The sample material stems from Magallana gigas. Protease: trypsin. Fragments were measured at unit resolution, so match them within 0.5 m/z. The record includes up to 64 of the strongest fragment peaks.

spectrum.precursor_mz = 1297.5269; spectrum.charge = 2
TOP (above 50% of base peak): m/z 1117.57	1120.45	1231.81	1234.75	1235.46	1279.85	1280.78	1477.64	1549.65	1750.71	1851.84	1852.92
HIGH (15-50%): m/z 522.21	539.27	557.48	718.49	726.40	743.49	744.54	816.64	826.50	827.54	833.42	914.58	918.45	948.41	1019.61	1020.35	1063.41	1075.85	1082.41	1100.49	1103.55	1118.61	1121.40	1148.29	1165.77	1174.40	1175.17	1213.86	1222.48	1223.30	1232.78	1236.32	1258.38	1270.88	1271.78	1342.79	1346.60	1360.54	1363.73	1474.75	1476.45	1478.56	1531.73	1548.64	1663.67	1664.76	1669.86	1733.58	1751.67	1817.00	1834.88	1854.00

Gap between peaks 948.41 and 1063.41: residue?
Taking the difference yields 115.00, in agreement with aspartate (D), residue mass 115.03.

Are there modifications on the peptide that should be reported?
No, none to report.

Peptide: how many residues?
It has 23 residues.

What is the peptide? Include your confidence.
- DNLTLWTSDANQDGDDDREGENN [very high, 99%]

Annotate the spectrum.
539.27,b5-18
557.48,b5
718.49,y6
726.40,b6-17
743.49,b6
826.50,b7-18
827.54,b7-17
833.42,y7
914.58,b8-17
948.41,y8
1019.61,y18^2+
1063.41,y9
1075.85,y19^2+
1100.49,b10-17
1117.57,b10
1118.61,b10 isotope
1120.45,y10
1121.40,y10 isotope
1231.81,b22^2+ or b11
1235.46,y11
1236.32,y11 isotope
1363.73,y12
1474.75,b13
1477.64,y13
1478.56,y13 isotope
1531.73,b14
1548.64,y14
1663.67,y15
1664.76,y15 isotope
1733.58,y16-17
1750.71,y16
1751.67,y16 isotope
1851.84,y17
1852.92,y17 isotope

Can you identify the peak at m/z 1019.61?
You are looking at y18^2+ at m/z 1019.61, which corresponds to the last 18 residues (WTSDANQDGDDDREGENN), charge 2+.